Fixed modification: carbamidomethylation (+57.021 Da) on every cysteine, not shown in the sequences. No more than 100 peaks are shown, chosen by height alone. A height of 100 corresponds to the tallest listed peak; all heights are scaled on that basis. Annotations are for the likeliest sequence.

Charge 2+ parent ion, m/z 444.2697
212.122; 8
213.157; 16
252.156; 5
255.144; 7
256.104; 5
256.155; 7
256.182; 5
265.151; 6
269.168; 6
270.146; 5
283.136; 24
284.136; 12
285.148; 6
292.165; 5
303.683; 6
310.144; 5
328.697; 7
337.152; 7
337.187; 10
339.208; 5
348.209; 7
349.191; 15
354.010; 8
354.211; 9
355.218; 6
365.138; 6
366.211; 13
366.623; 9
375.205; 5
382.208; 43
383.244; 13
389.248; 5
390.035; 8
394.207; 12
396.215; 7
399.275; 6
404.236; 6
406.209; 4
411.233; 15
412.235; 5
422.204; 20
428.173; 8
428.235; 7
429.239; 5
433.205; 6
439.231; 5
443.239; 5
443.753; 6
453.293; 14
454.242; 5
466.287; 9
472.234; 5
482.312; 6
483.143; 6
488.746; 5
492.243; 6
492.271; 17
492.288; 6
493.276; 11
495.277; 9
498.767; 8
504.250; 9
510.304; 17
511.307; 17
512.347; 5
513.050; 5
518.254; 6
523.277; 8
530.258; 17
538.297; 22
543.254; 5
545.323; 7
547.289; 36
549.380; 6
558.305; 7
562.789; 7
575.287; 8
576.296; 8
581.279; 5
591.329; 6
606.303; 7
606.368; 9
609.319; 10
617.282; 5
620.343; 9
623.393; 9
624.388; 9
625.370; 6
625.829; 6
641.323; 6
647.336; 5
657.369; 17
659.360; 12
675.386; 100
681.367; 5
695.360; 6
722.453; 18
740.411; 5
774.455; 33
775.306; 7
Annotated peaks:
y2 +VF: 265.151
y5 +PGQ: 547.289
y6 +K: 675.386
y7 +V: 774.455
b2 +IV: 213.157
b6: 623.393
b7 +V: 722.453
y3-H2O: 375.205
y4-NH3: 433.205
y5-NH3: 530.258
b6-NH3: 606.368
b6-NH3++: 303.683
internal PGQV: 382.208
internal KPGQ: 411.233
internal KPGQ isotope: 412.235
Peptide: IVKPGQVF - 95%
PTMs: none | Elemental formula: C43H70N10O10 | Calculated mass: 886.5276 Da | Precursor mass error: -3.1 ppm | From protein: Nucleoside-diphosphate-sugar epimerase (CCNA_01108, A0A0H3C7B7)

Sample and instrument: Sample source (organism): Caulobacter vibrioides NA1000. Conditions of this sample: strain: NA1000; material: whole cells. The proteins were cleaved with trypsin. Data acquired on timsTOF Pro.